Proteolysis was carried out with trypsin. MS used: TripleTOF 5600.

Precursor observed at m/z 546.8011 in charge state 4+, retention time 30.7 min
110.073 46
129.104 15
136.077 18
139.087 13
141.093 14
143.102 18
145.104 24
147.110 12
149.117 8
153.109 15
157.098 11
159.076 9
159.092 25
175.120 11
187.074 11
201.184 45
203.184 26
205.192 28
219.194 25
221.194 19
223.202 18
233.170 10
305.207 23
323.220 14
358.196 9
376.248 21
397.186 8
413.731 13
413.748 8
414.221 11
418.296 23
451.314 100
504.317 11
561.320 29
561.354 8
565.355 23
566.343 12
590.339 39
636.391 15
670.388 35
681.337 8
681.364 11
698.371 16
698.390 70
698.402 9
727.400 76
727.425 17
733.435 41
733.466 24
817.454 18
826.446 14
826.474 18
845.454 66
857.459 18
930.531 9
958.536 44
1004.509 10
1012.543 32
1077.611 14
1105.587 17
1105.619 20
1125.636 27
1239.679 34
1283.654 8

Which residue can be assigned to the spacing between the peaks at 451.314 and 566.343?
The spacing of 115.029 matches aspartate (D), whose residue mass is 115.027.

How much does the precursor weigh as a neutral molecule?
Computed: 2183.175 Da. Method: (m/z − 1.00728) × 4.

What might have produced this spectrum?
  (+304.21)-AQGHFLFIVGEDDK(+304.21) (99%)

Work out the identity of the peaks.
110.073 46 H immonium
129.104 15 ?
136.077 18 ?
139.087 13 ?
141.093 14 ?
143.102 18 ?
145.104 24 ?
147.110 12 ?
149.117 8 ?
153.109 15 ?
157.098 11 ?
159.076 9 ?
159.092 25 ?
175.120 11 ?
187.074 11 ?
201.184 45 ?
203.184 26 ?
205.192 28 ?
219.194 25 ?
221.194 19 ?
223.202 18 ?
233.170 10 ?
305.207 23 ?
323.220 14 ?
358.196 9 ?
376.248 21 b1
397.186 8 ?
413.731 13 ?
413.748 8 ?
414.221 11 b5-18(2+)
418.296 23 ?
451.314 100 y1
504.317 11 b2
561.320 29 b3
561.354 8 ?
565.355 23 ?
566.343 12 y2
590.339 39 ?
636.391 15 ?
670.388 35 a4
681.337 8 ?
681.364 11 y3
698.371 16 ?
698.390 70 b4
698.402 9 ?
727.400 76 ?
727.425 17 ?
733.435 41 ?
733.466 24 ?
817.454 18 a5
826.446 14 ?
826.474 18 ?
845.454 66 b5
857.459 18 ?
930.531 9 ?
958.536 44 b6
1004.509 10 ?
1012.543 32 ?
1077.611 14 a7
1105.587 17 ?
1105.619 20 b7
1125.636 27 ?
1239.679 34 ?
1283.654 8 ?